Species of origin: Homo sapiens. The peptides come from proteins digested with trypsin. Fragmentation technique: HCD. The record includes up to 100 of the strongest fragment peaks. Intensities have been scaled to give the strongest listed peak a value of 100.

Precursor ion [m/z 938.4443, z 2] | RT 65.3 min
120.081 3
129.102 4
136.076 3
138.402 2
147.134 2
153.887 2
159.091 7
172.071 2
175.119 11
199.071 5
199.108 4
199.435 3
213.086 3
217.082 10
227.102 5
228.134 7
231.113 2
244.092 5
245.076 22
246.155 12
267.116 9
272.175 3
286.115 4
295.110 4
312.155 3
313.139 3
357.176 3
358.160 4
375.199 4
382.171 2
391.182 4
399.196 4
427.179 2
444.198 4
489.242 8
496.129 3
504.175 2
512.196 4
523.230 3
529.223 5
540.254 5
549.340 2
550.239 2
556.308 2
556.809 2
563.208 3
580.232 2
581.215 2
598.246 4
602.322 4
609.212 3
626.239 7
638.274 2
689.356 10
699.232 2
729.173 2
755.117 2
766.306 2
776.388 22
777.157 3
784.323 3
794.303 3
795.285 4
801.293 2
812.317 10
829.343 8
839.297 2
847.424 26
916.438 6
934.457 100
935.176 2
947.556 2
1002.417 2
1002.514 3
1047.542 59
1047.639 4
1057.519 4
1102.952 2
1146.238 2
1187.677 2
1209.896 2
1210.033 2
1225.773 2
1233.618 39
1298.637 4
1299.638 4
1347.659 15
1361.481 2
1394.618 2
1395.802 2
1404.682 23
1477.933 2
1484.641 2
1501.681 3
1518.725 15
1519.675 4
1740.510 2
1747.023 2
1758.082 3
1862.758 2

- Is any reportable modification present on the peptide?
  Yes (deamidation on N1).

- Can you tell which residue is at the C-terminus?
  It is arginine (R).

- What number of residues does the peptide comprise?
  Residue count: 17.

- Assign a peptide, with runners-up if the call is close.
  N(deam)EINGNWISASSINEAR (99%)

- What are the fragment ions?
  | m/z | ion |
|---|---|
| 934.457 | y9 |
| 1047.542 | y10 |
| 1233.618 | y11 |
| 847.424 | y8 |
| 1404.682 | y13 |
| 776.388 | y7 |
| 245.076 | b2 |
| 1518.725 | y14 |
| 1347.659 | y12 |
| 246.155 | y2 |
| 175.119 | y1 |
| 689.356 | y6 |
| 217.082 | a2 |
| 812.317 | b7-NH3 |
| 489.242 | y4 |
| 829.343 | b7 |
| 159.091 | immonium W |
| 228.134 | internal-IN |
| 626.239 | b6-NH3 |
| 916.438 | y9-H2O |
| 529.223 | b5 |
| 244.092 | internal-NE |
| 602.322 | y5 |
| 512.196 | b5-NH3 |
| 375.199 | y3 |
| 286.115 | internal-NGN |
| 399.196 | internal-INGN |
| 358.160 | b3 |
| 357.176 | internal-EIN |
| 1501.681 | b14 |
| 172.071 | internal-NG |